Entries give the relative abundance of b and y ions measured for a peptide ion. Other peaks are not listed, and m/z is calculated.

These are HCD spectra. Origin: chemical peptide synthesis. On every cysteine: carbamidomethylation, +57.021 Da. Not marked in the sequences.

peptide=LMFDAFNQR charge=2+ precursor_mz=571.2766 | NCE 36
175.119 20 y1
245.132 20 b2
303.178 6 y2
417.220 11 y3
564.289 22 y4
635.326 91 y5
750.353 58 y6
897.421 100 y7
1028.462 17 y8

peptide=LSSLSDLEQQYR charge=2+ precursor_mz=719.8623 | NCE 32
175.119 11 y1
201.123 29 b2
288.155 17 b3
338.182 13 y2
401.239 3 b4
418.717 1 y6²⁺
466.241 13 y3
476.230 1 y7²⁺
488.271 2 b5
519.746 1 y8²⁺
576.288 3 y9²⁺
594.299 33 y4
603.298 3 b6
619.804 1 y10²⁺
663.320 1 y11²⁺
716.383 1 b7
723.342 42 y5
836.426 38 y6
845.425 1 b8
951.453 41 y7
973.484 1 b9
1038.485 100 y8
1151.569 16 y9
1238.601 24 y10
1325.633 13 y11

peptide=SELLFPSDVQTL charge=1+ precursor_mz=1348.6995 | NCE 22
330.166 1 b3
361.208 1 y3
443.250 3 b4
575.304 1 y5
590.318 9 b5
687.371 2 b6
759.388 100 y7
774.403 2 b7
889.430 5 b8
906.457 27 y8
988.499 24 b9
1019.541 7 y9
1116.557 16 b10
1132.625 5 y10
1217.605 16 b11

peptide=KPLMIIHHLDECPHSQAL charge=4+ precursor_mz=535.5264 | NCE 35
132.102 100 y1
203.139 16 y2
226.155 14 b2
339.239 8 b3
400.230 2 b10³⁺
417.257 3 b7²⁺
443.245 2 b11³⁺
470.280 8 b4
485.786 20 b8²⁺
496.588 1 b12³⁺
542.328 10 b9²⁺
574.625 19 b14³⁺
583.364 7 b5
599.842 11 b10²⁺
603.636 37 b15³⁺
646.322 21 b16³⁺
652.341 3 y6
670.001 9 b17³⁺
671.001 2 y17³⁺
696.448 6 b6
744.379 11 b12²⁺
792.905 3 b13²⁺
833.507 23 b7
861.434 4 b14²⁺
904.950 11 b15²⁺

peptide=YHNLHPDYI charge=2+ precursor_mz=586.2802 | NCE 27
132.102 38 y1
295.165 40 y2
301.130 88 b2
439.201 92 b7²⁺
504.749 56 y8²⁺
507.245 100 y4
520.733 47 b8²⁺
665.315 90 b5
871.431 84 y7